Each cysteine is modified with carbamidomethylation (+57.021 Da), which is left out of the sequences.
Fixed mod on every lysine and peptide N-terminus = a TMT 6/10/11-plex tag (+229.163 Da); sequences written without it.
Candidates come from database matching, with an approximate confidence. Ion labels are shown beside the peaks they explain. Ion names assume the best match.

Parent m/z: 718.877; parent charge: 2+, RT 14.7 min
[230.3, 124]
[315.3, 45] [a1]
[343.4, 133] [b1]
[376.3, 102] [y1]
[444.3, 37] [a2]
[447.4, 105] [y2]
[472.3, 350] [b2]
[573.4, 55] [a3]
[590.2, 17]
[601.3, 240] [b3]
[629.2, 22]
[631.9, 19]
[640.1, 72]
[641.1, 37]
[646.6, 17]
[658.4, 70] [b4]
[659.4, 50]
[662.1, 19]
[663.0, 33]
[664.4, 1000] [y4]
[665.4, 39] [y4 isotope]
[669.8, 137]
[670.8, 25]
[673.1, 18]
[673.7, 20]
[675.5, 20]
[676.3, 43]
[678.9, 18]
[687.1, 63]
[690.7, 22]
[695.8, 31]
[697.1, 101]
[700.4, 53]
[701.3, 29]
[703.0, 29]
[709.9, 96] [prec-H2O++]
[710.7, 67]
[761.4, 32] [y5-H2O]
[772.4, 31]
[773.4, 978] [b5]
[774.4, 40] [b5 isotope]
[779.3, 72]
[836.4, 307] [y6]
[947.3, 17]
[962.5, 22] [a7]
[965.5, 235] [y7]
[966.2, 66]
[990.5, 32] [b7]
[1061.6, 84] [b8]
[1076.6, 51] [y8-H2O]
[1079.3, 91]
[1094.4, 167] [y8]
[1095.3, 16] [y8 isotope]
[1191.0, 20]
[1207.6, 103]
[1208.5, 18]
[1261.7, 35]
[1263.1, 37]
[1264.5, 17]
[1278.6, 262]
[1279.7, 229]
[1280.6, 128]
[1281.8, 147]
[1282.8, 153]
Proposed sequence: LEEGDGCAK, near certain
Modifications: only the fixed ones | Molecular formula: C54[13C]8H103N13[15N]2O21S | Calculated monoisotopic mass: 1435.7383 Da | Source protein: Alpha-adducin (Add1, F8WHZ9) | Order not shown by the fragments: G6-C7

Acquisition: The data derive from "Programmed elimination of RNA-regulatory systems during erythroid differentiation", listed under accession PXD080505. The study's record names Homo sapiens and Mus musculus. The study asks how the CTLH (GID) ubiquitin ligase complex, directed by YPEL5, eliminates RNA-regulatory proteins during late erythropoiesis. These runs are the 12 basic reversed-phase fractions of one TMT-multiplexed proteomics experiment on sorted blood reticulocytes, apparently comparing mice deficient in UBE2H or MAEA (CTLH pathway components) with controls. Recorded for this sample: material: sorted blood reticulocytes; method: TMT multiplexed, SPS-MS3 with FAIMS; fraction: BPRP fraction 07. The digestion used trypsin. MS/MS fragmentation: CID. Fragment masses are of low resolution, good to about 0.5 m/z.